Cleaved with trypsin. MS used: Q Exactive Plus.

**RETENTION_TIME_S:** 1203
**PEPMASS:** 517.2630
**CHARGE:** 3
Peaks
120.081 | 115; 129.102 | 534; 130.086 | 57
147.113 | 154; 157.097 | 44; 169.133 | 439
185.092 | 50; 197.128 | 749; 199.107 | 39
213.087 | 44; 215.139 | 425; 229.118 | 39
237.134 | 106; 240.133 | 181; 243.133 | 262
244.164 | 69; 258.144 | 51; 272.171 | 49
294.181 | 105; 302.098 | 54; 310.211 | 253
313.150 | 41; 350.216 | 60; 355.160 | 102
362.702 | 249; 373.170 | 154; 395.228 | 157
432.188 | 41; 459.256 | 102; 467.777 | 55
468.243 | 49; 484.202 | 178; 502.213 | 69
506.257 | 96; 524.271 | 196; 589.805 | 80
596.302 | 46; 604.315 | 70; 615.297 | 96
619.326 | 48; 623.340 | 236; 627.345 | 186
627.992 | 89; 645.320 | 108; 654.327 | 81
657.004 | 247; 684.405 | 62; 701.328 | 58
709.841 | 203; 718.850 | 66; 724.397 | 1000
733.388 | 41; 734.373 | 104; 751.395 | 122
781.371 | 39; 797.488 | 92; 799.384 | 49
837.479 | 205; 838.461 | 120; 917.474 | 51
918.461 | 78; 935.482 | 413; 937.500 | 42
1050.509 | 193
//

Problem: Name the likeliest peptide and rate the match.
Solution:
1. LEEKDPSQVETFK (very high)

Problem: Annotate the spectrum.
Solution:
ion	m/z
imm F	120.081
y1-H2O	129.102
y1-NH3	130.086
y1	147.113
a2	215.139
b2	243.133
y2	294.181
int PSQ	313.150
int EKD-H2O	355.160
int EKD	373.170
y3	395.228
y8^2	468.243
int EEKD	502.213
y4-H2O	506.257
y4	524.271
y10^2	589.805
b5	615.297
y5	623.340
y11-H2O^2	645.320
y11^2	654.327
y12-H2O^2	709.841
y12^2	718.850
y6-H2O	733.388
y6-NH3	734.373
y6	751.395
b7-H2O	781.371
b7	799.384
y8-H2O	917.474
y8-NH3	918.461
y8	935.482
y9	1050.509

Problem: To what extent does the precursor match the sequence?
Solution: The theoretical value, m/z 517.2630, yields a relative error of 0.0 ppm.

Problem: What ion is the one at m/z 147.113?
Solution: Ion y1 is the peak at m/z 147.113: the last residue (K), charge 1+.

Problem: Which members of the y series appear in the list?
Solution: y1, y2, y3, y4, y5, y6, y8, y9, y10, y11 and y12.